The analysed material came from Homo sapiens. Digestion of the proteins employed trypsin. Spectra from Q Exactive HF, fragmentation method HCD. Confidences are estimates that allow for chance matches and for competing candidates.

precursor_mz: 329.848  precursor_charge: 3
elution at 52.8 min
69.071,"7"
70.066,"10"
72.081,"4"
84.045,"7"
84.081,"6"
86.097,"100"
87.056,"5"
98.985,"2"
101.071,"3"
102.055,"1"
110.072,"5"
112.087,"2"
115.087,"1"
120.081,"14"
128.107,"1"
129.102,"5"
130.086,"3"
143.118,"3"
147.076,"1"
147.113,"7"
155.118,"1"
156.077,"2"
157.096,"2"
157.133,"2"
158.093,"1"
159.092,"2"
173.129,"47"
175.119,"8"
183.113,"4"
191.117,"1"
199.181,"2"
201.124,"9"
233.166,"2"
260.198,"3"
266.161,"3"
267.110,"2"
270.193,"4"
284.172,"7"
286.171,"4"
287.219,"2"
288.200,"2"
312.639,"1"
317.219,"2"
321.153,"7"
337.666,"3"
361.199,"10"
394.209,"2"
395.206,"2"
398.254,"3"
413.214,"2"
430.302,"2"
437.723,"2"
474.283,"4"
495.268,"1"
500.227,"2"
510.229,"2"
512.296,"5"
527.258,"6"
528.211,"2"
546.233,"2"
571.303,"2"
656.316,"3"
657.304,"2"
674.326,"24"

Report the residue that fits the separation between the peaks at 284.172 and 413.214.
The gap amounts to 129.042; the matching residue is glutamate (E) at residue mass 129.043.

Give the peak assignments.
immonium E-H2O = 84.045, immonium K-NH3 = 84.081, immonium L/I = 86.097, immonium N = 87.056, immonium E = 102.055, immonium H = 110.072, immonium F = 120.081, y1-H2O = 129.102, y1-NH3 = 130.086, y1 = 147.113, a2 = 173.129, b2-H2O = 183.113, b2 = 201.124, y2-H2O = 266.161, int. EH = 267.110, y2 = 284.172, y5^2+ = 337.666, y6^2+ = 394.209, y3-H2O = 395.206, y3 = 413.214, y7^2+ = 437.723, y4-NH3 = 510.229, y4 = 527.258, y5-H2O = 656.316, y5-NH3 = 657.304, y5 = 674.326

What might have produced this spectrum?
{"ISIFNEHK": "firm, 99%"}

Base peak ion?
The peak at m/z 86.097 is immonium L/I: the immonium ion of leucine or isoleucine.

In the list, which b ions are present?
b2.